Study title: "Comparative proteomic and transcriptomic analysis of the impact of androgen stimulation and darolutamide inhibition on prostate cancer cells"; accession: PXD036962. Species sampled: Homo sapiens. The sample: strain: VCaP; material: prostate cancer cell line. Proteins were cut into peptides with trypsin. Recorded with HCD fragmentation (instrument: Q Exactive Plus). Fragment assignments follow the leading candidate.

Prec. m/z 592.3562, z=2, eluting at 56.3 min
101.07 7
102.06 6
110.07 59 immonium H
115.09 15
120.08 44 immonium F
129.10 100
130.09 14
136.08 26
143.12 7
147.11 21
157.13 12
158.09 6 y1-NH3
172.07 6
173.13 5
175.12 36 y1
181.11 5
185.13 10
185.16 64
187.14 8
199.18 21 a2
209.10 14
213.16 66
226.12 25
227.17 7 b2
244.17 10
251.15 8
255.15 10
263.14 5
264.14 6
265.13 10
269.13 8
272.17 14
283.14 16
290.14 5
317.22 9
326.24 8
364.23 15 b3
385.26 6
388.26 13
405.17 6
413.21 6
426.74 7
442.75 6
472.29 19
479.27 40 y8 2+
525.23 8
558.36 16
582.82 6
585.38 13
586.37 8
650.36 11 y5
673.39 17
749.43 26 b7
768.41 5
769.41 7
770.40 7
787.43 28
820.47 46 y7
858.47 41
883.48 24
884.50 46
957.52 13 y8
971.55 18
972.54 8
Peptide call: LLHAVNTFLR
Probability: 0.90
Mods: none
Formula: C55H90N16O13
Theoretical neutral mass: 1182.6873 Da
Error: +8.9 ppm
Intensity explained: 28%
Bond coverage: 5 of 9
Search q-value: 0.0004
Taxon: Homo sapiens